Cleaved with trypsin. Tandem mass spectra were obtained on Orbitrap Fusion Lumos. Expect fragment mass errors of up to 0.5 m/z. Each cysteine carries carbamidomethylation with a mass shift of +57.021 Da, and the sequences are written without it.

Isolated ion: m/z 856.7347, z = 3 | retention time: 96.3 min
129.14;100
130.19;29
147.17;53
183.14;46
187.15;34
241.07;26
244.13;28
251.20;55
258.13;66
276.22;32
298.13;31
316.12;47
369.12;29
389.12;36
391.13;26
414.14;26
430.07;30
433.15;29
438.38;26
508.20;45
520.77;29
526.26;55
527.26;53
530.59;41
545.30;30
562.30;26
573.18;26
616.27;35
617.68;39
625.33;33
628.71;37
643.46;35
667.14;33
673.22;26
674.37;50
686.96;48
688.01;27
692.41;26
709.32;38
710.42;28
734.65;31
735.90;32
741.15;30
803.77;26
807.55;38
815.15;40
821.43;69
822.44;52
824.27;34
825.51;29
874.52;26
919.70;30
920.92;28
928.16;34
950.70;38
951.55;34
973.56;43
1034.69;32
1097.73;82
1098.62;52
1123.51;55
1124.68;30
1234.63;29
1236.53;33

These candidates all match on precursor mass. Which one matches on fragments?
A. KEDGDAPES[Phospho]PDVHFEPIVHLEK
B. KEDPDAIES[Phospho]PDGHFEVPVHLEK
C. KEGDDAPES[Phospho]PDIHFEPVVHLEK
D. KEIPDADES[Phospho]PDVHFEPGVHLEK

KEGDDAPES[Phospho]PDIHFEPVVHLEK, listed as C. The number of matched b and y ions is 14 for A, 16 for B, 19 for C and 7 for D.

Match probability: 99%
Fragment matches: 129.14 y1-18, 1097.73 y9, 821.43 y7, 258.13 b2, 526.26 y4, 147.17 y1, 1098.62 y9 M+1, 674.37 y11^2, 950.70 y8, 389.12 y3, 616.27 b6, 824.27 precursor-98^3, 928.16 y16-98^2 or y15^2, 625.33 y5, 276.22 y2, 545.30 b5, 430.07 b4, 919.70 y15-18^2, 520.77 y13^3, 1234.63 y10, 241.07 b2-17, 562.30 b11-98^2, 874.52 b15^2